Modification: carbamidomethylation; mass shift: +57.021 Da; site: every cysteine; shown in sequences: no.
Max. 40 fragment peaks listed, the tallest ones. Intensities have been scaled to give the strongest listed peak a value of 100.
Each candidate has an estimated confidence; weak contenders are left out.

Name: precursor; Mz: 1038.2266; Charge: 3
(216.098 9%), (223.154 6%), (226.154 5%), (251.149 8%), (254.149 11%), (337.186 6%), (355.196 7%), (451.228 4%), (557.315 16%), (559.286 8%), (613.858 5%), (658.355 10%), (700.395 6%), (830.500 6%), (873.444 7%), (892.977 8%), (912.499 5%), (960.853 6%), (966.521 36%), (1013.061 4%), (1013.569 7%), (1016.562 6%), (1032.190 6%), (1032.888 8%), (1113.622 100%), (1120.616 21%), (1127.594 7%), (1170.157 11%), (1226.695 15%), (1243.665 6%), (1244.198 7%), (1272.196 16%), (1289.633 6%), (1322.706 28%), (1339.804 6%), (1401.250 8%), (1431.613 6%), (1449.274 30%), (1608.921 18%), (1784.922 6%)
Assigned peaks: {"216.10": "b2", "226.15": "KP internal", "254.15": "PGV internal", "355.20": "TPGV internal", "451.23": "b5-H2O", "557.32": "y10++", "559.29": "PGVTGF internal", "613.86": "y11++", "830.50": "y7", "873.44": "b9", "966.52": "y30+++", "1013.06": "y20++", "1013.57": "y20++ 13C", "1016.56": "y9", "1113.62": "y10", "1120.62": "y23++", "1170.16": "y24++", "1226.70": "y11", "1243.67": "y25++", "1272.20": "y26++", "1289.63": "b15", "1322.71": "y27++", "1339.80": "y12", "1449.27": "y30++", "1608.92": "y15"}
Candidate: NTPGVTGFVGSAGSGSKPTALLPGEAETILKR (0.90)
Error: +0.5 ppm | Share of listed intensity explained: 79% | Cleavages seen: 14 of 31 | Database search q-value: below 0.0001 | Protein: Transcription termination/antitermination protein NusG (nusG, A0ABM5M3M5) | Organism: Bacillus atrophaeus | Measured neutral mass: 3111.658 Da | Residues whose order the peaks leave open: N1-T2, P3-V5, G10-A12, G13-G15, S16-K17, P18-A20, G24-E25, A26-R32

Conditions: The sample derives from Bacillus atrophaeus ATCC 9372. Spore proteins briefly migrated on SDS-PAGE, excised as a single band, trypsin digested, and analysed by LC-MS/MS on a Q Exactive HF. Cleaved with trypsin. The peptides were measured on Q Exactive HF.